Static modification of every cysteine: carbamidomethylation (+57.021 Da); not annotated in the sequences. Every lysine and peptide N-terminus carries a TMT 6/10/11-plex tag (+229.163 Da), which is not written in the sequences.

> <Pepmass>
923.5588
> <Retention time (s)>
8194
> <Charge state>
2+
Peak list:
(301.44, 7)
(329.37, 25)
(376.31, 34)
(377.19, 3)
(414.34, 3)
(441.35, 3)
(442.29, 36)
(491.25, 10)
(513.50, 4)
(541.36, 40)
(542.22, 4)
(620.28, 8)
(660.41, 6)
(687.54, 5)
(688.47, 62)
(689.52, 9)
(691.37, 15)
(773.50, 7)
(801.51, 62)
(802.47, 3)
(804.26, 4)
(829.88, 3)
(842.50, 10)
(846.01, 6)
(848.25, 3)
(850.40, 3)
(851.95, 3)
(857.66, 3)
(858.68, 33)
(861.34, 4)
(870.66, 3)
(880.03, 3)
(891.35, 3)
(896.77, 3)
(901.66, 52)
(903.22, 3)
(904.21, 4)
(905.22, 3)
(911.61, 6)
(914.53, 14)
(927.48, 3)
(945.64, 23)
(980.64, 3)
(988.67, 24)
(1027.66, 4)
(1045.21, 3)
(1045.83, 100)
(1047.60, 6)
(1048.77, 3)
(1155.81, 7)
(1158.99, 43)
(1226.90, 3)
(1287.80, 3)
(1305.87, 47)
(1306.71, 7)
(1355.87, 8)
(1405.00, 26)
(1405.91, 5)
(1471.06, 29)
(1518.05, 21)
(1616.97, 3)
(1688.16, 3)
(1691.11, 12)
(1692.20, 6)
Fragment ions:
376.31: y1 +K
491.25: y2 +D
620.28: y3 +E
691.37: y4 +A
901.66: y6 +PI
988.67: y7 +S
1045.83: y8 +G
1158.99: y9 +I
1305.87: y10 +F
1405.00: y11 +V
1518.05: y12 +I
329.37: b1 +V
442.29: b2 +I
541.36: b3 +V
688.47: b4 +F
801.51: b5 +I
858.68: b6 +G
945.64: b7 +S
1155.81: b9 +PI
1226.90: b10 +A
1355.87: b11 +E
1471.06: b12 +D
1027.66: y8-H2O
1287.80: y10-H2O
301.44: a1
414.34: a2
513.50: a3
660.41: a4
773.50: a5
914.53: p-H2O^2
377.19: y1 13C
542.22: b3 13C
689.52: b4 13C
802.47: b5 13C
1306.71: y10 13C
1405.91: y11 13C
Sequence: VIVFIGSPIAEDK (0.99)
Elemental formula: C81[13C]8H146N16[15N]2O23
Cleavages seen: 11 of 12
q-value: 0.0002
Observed mass: 1845.103 Da
Residues whose order the peaks leave open: P8-I9

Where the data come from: The analysed material came from Paratrimastix pyriformis. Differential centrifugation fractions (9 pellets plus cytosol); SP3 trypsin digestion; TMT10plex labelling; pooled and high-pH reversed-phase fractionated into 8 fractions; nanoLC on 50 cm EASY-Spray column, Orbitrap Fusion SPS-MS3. The sample: material: cells; tmt channels: differential centrifugation subcellular fractions (LOPIT). Proteins were digested with trypsin. The spectra come from Orbitrap Fusion, and fragmentation was by CID. The fragment scans are low resolution (about ±0.5 m/z).